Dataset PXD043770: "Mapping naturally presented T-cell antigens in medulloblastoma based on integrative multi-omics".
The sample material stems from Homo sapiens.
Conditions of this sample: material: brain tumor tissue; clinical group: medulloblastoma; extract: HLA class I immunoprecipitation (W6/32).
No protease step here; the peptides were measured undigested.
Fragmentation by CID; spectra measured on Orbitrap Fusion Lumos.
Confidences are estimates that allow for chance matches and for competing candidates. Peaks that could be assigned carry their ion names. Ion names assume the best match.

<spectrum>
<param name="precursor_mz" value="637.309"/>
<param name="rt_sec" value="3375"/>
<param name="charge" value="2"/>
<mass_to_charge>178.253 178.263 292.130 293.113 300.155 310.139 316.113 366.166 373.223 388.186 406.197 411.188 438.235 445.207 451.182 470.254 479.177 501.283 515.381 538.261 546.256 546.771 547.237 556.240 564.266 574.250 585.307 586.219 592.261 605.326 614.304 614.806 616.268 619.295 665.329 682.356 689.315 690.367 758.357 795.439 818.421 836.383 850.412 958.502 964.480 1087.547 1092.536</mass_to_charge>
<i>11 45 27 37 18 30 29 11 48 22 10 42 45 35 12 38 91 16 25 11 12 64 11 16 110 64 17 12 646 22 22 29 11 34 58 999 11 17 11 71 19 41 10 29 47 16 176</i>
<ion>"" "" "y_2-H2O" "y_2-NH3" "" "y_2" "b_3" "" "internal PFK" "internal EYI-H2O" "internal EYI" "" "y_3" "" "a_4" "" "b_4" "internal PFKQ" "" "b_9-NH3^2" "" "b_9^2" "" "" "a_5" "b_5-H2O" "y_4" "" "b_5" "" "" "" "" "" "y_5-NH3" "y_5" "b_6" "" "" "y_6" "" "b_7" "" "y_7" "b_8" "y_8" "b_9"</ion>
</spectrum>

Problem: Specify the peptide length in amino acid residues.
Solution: Its length is 10 residues.

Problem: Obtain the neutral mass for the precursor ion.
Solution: Taking the proton mass 1.00728 off the m/z and then multiplying by 2 gives 1272.603 Da.

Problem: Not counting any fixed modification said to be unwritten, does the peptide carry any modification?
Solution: None.

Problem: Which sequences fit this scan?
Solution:
#1 GEEYIPFKQY (99%)

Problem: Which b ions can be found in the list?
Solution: b3, b4, b5, b6, b7, b8 and b9.